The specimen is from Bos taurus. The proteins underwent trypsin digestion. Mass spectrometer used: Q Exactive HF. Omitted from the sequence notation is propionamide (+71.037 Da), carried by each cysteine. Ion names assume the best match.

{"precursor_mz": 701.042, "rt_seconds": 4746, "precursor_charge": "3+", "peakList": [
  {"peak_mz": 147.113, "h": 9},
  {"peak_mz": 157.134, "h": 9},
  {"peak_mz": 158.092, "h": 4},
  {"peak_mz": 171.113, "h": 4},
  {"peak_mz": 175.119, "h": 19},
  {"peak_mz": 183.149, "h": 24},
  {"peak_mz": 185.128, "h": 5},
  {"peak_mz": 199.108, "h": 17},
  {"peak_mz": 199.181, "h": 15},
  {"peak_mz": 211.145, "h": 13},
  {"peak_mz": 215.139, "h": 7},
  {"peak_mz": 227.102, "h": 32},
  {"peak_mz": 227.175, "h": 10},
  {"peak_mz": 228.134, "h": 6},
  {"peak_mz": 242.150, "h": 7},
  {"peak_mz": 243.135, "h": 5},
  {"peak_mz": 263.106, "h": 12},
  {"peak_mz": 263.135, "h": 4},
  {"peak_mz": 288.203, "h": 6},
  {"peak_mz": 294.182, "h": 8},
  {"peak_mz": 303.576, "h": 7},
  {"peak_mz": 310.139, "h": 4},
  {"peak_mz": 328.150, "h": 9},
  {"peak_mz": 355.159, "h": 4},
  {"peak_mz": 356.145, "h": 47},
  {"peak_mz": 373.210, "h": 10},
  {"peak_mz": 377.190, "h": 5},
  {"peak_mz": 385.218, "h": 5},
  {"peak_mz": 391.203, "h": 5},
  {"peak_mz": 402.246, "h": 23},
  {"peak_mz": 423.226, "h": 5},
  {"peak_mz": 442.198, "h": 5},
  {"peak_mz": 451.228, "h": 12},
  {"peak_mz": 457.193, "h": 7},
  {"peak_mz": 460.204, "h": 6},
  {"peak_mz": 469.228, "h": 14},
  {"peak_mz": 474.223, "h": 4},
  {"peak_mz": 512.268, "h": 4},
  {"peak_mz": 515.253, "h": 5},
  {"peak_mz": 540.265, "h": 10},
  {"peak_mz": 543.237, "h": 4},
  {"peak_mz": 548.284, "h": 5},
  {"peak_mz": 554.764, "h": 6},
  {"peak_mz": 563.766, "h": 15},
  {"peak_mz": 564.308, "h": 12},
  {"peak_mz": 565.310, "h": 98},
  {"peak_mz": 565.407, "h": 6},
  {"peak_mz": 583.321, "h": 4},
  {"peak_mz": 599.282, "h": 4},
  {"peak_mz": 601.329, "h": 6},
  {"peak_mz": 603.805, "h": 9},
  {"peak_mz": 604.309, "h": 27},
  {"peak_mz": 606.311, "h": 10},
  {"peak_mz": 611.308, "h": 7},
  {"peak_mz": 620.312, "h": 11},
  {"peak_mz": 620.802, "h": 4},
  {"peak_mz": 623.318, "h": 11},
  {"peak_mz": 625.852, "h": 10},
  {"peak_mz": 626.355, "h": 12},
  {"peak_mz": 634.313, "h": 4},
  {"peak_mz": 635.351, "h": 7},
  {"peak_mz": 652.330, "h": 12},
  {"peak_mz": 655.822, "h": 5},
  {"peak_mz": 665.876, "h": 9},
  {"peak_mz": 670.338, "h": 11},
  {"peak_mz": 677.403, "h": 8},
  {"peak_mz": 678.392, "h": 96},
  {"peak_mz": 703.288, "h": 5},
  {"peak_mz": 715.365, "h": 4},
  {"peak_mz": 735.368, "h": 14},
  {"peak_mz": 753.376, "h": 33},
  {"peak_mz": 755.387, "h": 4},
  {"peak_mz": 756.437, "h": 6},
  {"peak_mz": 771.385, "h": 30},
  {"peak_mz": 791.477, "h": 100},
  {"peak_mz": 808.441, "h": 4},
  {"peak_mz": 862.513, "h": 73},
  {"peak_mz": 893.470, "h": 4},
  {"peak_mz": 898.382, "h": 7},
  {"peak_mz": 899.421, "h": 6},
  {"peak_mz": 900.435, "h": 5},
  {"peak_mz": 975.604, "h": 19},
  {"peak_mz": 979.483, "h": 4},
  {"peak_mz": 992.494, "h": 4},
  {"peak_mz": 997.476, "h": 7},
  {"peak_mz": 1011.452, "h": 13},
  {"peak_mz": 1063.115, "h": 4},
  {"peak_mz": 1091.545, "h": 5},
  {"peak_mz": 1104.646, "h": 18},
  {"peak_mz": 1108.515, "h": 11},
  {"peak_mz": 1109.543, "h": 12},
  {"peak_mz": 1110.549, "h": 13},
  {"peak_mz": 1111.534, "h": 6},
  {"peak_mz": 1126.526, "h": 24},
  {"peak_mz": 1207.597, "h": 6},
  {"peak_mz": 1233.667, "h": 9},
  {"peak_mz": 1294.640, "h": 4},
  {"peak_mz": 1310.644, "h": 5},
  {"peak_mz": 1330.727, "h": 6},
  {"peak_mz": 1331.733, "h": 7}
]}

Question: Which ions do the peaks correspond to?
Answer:
ion	m/z
y1 +R	175.119
y2 +L	288.203
y3 +N	402.246
y4 +Y	565.310
y5 +I	678.392
y6 +L	791.477
y7 +A	862.513
y8 +L	975.604
y9 +E	1104.646
y11 +PE	1330.727
y11^2+	665.876
b4	460.204
b6 +PI	670.338
b7 +T	771.385
b9 +PE	997.476
b10 +E	1126.526
b10^2+	563.766
b11^2+ +L	620.312
b12 +A	1310.644
b12^2+	655.822
y1-17	158.092
y3-17	385.218
y4-17	548.284
b3-18	355.159
b3-17	356.145
b4-18	442.198
b6-18	652.330
b7-18	753.376
b7-18^2+	377.190
b9-18	979.483
b10-18	1108.515
b10-18^2+	554.764
b11-18^2+	611.308
internal LA-28	157.134
internal TP-28	171.113
internal PI-28	183.149
internal LA	185.128
internal TP	199.108
internal LI-28	199.181
internal PI	211.145
internal IT	215.139
internal PE	227.102
internal LI	227.175
internal NL	228.134
internal EL	243.135
internal TPE-18	310.139
internal TPE	328.150
internal TPEE	457.193
internal PEEL	469.228
internal PEELA	540.265
y11 isotope	1331.733

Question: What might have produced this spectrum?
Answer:
- EDKSPITPEELALIYNLR: 99%